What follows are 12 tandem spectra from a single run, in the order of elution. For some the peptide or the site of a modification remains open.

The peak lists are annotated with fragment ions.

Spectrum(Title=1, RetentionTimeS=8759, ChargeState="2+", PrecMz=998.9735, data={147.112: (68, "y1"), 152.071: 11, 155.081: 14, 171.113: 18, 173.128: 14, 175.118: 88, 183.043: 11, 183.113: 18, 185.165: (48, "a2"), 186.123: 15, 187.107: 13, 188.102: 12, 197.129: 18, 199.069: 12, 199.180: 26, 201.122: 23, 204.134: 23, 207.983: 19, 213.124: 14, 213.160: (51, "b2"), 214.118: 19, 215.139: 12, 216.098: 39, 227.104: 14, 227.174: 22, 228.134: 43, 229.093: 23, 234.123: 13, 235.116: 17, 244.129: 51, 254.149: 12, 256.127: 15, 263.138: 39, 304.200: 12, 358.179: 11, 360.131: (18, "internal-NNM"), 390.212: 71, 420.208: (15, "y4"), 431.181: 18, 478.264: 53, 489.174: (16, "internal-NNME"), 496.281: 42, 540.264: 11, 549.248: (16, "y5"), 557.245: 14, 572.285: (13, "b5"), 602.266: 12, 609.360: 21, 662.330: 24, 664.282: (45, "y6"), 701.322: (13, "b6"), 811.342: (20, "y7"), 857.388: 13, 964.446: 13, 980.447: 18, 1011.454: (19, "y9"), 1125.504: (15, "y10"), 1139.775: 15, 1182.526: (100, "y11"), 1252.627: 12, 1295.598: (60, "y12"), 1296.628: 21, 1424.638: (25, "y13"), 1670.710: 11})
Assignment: VLNNMEIGNSLFDEEGSK isolated at M+1 (confidence 98%)
Modifications: none
Monoisotopic mass: 1994.9255 Da
Share of listed intensity explained: 34%
Organism: Taeniopygia guttata
Precursor neutral mass: 1995.932 Da (M+1 peak)

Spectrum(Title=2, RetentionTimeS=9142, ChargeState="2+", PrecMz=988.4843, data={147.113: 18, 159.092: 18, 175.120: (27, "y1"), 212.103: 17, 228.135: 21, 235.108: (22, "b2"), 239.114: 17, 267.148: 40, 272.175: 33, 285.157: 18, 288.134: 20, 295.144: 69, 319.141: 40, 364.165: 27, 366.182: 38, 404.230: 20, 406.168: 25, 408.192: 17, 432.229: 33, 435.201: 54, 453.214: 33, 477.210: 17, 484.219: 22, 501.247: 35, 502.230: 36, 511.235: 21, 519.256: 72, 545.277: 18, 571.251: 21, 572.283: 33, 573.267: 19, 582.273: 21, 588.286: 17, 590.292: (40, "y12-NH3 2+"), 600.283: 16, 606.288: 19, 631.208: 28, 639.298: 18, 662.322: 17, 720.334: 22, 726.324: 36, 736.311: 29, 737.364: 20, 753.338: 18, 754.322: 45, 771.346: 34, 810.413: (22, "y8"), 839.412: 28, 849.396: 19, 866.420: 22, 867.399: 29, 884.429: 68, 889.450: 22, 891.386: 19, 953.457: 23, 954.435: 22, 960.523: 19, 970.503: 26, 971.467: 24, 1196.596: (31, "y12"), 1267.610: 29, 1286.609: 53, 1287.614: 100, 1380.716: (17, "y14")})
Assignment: FSGGVM(ox)LAADTVGSYGSLAR isolated at M+1 (confidence 60%)
Precursor neutral mass: 1974.954 Da (M+1 peak)

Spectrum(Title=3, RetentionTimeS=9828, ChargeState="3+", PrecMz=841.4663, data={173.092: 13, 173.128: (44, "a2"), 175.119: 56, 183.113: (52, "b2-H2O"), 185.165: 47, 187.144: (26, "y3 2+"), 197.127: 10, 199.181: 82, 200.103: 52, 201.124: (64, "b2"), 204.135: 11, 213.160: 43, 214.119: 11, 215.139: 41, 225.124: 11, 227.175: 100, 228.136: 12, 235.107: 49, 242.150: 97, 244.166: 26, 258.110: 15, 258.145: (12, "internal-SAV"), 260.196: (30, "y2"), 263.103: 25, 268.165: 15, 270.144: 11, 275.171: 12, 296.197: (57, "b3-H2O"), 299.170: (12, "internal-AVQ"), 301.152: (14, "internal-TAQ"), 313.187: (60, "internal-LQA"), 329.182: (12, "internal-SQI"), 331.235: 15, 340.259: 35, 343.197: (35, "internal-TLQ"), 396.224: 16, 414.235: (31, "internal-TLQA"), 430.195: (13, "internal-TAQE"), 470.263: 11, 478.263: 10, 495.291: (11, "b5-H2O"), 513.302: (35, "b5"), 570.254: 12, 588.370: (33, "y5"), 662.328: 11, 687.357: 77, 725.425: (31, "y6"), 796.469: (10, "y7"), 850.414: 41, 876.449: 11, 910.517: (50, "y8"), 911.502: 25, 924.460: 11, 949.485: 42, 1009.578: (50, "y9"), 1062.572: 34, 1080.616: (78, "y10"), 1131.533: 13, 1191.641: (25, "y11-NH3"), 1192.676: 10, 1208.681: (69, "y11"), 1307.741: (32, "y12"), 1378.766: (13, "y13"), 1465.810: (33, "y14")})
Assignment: VTLQAITAQESAVQAVNAHSQILK isolated at M+2 (confidence 98%)
Modifications: none
Monoisotopic mass: 2519.3708 Da
Share of listed intensity explained: 46%
Organism: Taeniopygia guttata
Precursor neutral mass: 2521.377 Da (M+2 peak)

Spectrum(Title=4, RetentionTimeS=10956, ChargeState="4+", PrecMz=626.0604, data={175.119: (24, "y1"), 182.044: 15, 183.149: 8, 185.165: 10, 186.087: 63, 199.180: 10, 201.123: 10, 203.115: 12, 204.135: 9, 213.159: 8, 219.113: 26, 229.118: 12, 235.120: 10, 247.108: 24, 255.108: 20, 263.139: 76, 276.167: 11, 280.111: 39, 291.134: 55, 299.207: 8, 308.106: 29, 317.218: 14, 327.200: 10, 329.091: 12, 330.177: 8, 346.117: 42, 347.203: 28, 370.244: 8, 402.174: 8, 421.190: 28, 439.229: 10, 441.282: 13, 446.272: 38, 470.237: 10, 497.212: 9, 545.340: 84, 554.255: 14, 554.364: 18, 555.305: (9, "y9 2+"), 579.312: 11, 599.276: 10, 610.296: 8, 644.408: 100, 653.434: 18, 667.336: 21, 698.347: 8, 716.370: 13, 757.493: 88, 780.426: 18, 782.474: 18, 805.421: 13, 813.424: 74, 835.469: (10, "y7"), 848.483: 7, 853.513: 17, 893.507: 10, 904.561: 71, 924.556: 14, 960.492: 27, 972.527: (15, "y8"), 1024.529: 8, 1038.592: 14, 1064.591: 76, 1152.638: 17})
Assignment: DM(ox)TSEQLDDILLHHTEIVFAR isolated at M+2 (confidence 40%)
Precursor neutral mass: 2500.212 Da (M+2 peak)

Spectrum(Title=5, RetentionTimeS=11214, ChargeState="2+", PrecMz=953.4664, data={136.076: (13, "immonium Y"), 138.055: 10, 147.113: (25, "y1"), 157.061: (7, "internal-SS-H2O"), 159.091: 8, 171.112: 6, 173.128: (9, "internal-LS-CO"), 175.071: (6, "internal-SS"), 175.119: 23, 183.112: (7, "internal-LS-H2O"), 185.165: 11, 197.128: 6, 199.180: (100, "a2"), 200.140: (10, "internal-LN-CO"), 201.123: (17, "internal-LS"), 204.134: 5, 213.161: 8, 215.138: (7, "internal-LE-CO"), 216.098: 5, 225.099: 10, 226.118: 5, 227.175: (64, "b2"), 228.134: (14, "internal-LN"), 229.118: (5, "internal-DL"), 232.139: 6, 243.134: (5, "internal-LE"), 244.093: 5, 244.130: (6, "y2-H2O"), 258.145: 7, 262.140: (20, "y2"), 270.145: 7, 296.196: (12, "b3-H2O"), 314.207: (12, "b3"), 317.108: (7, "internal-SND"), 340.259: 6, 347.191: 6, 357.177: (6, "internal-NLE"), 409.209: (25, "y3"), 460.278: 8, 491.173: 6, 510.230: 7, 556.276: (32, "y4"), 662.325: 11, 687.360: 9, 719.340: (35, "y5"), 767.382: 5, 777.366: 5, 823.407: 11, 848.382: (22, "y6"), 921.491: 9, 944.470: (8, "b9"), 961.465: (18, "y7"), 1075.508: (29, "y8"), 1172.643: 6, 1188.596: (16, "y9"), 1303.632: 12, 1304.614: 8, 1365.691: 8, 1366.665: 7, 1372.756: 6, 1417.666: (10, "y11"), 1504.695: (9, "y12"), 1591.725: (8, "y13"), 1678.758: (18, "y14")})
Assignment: LLSSSNDLNLEYFFDK isolated at M+1 (confidence 99%)
Modifications: none
Monoisotopic mass: 1903.9204 Da
Share of listed intensity explained: 70%
Organism: Taeniopygia guttata
Precursor neutral mass: 1904.918 Da (M+1 peak)

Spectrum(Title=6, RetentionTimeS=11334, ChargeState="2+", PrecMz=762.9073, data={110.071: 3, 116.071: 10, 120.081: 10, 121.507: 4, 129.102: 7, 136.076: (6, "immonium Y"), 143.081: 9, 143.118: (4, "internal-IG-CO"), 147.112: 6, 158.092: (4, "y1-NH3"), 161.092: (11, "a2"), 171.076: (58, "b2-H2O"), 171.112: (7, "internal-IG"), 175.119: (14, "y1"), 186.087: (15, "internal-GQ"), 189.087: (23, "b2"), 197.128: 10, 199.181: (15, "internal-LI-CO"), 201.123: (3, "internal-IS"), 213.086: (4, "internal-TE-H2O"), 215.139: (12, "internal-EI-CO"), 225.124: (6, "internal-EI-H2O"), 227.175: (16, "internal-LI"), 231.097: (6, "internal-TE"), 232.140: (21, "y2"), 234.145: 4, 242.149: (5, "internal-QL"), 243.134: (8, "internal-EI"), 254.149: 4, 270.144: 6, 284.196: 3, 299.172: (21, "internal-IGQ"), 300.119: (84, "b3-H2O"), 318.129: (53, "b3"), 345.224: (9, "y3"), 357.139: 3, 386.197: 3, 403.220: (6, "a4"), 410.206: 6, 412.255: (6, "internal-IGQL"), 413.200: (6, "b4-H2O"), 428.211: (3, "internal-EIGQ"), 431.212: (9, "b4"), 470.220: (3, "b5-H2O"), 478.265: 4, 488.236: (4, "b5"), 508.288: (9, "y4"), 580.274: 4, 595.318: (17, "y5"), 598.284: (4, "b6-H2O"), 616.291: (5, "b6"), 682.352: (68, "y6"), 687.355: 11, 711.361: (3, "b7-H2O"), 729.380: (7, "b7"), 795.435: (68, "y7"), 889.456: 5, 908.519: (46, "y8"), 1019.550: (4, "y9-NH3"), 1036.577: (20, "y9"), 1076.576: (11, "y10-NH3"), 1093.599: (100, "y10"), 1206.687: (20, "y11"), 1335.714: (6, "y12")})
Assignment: STEIGQLISSYLGR isolated at M+1 (confidence 99%)
Modifications: none
Monoisotopic mass: 1522.7991 Da
Share of listed intensity explained: 88%
Organism: Taeniopygia guttata
Precursor neutral mass: 1523.800 Da (M+1 peak)

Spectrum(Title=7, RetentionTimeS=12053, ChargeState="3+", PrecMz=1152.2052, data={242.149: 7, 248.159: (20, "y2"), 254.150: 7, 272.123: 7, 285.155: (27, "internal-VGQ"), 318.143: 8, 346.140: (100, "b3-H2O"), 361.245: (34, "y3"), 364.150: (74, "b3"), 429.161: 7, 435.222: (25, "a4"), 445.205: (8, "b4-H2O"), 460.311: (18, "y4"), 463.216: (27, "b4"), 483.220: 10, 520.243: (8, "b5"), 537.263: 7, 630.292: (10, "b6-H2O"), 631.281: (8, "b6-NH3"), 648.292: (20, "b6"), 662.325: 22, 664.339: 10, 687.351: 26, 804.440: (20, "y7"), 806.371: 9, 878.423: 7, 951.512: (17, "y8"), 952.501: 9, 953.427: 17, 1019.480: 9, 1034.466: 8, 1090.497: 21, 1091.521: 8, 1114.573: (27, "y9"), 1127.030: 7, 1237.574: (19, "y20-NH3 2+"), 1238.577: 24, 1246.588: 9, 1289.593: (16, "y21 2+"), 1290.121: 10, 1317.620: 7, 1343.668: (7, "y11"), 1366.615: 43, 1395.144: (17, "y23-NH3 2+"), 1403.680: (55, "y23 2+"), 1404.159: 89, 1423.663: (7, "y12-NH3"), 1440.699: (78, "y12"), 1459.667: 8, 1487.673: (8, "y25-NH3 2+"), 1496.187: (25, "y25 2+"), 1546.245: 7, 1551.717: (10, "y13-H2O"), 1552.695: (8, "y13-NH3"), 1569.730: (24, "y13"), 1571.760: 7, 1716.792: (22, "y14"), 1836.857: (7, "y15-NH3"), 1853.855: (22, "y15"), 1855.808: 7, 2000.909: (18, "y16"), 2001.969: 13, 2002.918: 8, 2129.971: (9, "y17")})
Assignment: FSEVGQPMSFTLEFHFEPNDYFTNEVLTK isolated at M+1 (confidence 99%)
Modifications: none
Monoisotopic mass: 3452.5911 Da
Share of listed intensity explained: 64%
Organism: Taeniopygia guttata
Precursor neutral mass: 3453.594 Da (M+1 peak)

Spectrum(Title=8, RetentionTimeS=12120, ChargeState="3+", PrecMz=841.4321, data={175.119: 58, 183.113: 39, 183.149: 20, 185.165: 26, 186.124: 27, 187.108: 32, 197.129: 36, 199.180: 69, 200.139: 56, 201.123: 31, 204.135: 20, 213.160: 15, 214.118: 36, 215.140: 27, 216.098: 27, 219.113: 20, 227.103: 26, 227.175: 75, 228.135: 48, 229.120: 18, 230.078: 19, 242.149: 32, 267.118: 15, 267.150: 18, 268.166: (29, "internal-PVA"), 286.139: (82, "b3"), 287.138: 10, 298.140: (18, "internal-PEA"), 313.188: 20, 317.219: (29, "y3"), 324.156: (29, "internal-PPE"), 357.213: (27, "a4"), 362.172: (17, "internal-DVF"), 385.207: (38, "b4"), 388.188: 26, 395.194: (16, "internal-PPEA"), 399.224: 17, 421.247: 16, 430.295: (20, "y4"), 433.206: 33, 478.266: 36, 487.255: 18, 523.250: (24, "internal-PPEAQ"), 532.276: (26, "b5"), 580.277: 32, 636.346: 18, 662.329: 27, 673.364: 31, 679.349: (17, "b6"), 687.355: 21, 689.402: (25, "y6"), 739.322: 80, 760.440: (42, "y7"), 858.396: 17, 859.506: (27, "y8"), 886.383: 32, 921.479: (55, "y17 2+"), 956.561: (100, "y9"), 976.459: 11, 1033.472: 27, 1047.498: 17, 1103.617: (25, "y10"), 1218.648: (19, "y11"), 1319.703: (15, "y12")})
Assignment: AVDVFFPPEAQTDFPVAMQIGIK isolated at M+2 (confidence 98%)
Modifications: none
Monoisotopic mass: 2519.2770 Da
Share of listed intensity explained: 35%
Organism: Taeniopygia guttata
Precursor neutral mass: 2521.274 Da (M+2 peak)

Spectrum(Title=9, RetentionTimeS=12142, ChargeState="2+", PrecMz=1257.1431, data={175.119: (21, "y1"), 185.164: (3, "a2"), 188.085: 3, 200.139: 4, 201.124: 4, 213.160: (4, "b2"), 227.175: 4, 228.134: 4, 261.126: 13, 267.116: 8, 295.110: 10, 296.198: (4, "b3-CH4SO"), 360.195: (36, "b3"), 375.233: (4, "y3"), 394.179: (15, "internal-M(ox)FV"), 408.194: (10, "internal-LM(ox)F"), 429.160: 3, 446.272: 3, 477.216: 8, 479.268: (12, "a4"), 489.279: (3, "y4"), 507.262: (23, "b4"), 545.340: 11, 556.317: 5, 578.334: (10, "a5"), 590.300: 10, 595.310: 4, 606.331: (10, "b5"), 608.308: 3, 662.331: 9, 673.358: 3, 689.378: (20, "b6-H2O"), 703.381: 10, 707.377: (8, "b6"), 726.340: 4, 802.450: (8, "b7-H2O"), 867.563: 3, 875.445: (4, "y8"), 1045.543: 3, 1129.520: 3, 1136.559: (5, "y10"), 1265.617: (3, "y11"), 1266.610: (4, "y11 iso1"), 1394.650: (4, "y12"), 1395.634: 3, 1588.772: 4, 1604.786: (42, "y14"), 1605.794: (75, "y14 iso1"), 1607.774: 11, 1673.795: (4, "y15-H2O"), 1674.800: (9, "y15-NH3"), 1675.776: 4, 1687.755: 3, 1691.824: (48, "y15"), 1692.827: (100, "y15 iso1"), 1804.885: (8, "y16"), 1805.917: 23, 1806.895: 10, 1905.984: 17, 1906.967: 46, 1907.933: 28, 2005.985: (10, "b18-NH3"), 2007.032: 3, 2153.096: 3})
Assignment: VLM(ox)FVTISPLEENFGESLNSLR isolated at M+2 (confidence 99%)
Modifications: oxidation on M3
Monoisotopic mass: 2510.2727 Da
Share of listed intensity explained: 64%
Organism: Taeniopygia guttata
Precursor neutral mass: 2512.272 Da (M+2 peak)

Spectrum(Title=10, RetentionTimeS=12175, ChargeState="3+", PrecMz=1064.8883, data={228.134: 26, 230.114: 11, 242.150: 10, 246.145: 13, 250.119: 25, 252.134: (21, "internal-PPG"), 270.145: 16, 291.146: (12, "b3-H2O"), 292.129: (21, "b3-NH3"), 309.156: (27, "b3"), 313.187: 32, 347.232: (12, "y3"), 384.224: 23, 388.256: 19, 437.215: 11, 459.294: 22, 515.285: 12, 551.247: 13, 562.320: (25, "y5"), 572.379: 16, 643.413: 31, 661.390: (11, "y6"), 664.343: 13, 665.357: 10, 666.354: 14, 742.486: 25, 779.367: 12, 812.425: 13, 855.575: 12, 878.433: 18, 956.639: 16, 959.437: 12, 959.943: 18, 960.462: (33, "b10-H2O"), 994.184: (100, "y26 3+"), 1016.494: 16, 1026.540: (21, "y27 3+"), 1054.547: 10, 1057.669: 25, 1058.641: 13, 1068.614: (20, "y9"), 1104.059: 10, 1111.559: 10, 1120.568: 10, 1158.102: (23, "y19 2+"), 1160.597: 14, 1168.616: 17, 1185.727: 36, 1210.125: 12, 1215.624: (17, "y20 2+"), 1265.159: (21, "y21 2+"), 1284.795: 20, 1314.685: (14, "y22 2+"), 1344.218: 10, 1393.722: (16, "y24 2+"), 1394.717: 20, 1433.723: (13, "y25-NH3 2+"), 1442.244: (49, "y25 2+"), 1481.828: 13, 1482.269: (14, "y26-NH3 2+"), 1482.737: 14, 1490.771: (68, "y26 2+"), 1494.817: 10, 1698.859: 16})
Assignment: NPPPGTVVDTVVTRPEWYDFFIVSQTVK isolated at M+1 (confidence 90%)
Modifications: none
Monoisotopic mass: 3190.6339 Da
Share of listed intensity explained: 43%
Organism: Taeniopygia guttata
Precursor neutral mass: 3191.643 Da (M+1 peak)

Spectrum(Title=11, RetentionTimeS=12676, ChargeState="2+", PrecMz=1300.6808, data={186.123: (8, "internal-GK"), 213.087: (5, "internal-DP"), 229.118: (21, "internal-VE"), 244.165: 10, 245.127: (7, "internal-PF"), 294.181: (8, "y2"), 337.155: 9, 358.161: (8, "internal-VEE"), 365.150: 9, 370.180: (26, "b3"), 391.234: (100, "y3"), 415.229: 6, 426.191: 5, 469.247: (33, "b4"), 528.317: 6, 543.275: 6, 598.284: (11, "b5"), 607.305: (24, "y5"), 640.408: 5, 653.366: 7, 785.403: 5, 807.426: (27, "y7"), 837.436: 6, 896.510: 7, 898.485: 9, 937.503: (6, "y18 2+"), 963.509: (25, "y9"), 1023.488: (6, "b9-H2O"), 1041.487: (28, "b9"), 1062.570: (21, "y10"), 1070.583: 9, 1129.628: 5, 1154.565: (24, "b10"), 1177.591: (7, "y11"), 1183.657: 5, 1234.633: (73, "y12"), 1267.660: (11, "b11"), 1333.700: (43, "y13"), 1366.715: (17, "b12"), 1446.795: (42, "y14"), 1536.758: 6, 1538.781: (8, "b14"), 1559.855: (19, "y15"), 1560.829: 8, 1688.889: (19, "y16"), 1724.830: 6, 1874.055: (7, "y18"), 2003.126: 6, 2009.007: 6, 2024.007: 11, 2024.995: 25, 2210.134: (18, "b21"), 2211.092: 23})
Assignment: C(pyrocam)IIVEEGKEILVGDVGVTVTDPFK (confidence 70%)
Precursor neutral mass: 2599.347 Da

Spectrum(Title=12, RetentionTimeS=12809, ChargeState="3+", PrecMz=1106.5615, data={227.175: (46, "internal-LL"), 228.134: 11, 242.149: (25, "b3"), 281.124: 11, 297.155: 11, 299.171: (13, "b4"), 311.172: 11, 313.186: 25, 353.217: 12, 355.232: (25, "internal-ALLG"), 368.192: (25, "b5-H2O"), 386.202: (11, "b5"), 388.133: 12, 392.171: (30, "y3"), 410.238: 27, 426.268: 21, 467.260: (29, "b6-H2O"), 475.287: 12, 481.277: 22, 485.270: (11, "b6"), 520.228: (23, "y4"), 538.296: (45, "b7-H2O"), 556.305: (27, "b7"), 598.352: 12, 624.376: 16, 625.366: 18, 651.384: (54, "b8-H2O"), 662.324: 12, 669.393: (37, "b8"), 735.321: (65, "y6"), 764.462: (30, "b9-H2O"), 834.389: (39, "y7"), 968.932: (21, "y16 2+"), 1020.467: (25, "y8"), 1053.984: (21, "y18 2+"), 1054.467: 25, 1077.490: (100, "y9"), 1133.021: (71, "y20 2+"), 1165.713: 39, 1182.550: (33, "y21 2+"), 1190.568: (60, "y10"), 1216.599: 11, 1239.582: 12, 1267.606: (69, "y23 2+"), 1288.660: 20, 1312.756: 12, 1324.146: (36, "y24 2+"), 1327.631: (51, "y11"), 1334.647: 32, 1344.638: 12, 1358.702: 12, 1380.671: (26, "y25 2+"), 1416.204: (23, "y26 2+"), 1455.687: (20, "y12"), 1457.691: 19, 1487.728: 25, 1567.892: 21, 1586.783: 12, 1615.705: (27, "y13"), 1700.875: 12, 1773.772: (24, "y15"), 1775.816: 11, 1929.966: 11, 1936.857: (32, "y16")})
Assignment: GALGSVALLGLVGTGIYSAC(cam)QHLGWVSQQGC(cam)R isolated at M+2 (confidence 99%)
Modifications: carbamidomethylation on C20 and carbamidomethylation on C31
Monoisotopic mass: 3314.6652 Da
Share of listed intensity explained: 69%
Organism: Taeniopygia guttata
Precursor neutral mass: 3316.663 Da (M+2 peak)

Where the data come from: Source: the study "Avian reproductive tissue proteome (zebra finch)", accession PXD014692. The sample was sourced from Taeniopygia guttata. The study characterises the germline-restricted chromosome (GRC) of the zebra finch and tests whether GRC-linked gene paralogs are translated. Testes from seven males and ovaries from two females were analysed by gel-fractionated shotgun proteomics, searching for peptides specific to GRC-linked versus autosomal paralogs. The sample: run type: fraction series; extract: RIPA buffer protein extract, SDS-PAGE in-gel tryptic digest. Cleaved with trypsin. These are HCD spectra acquired on Q Exactive.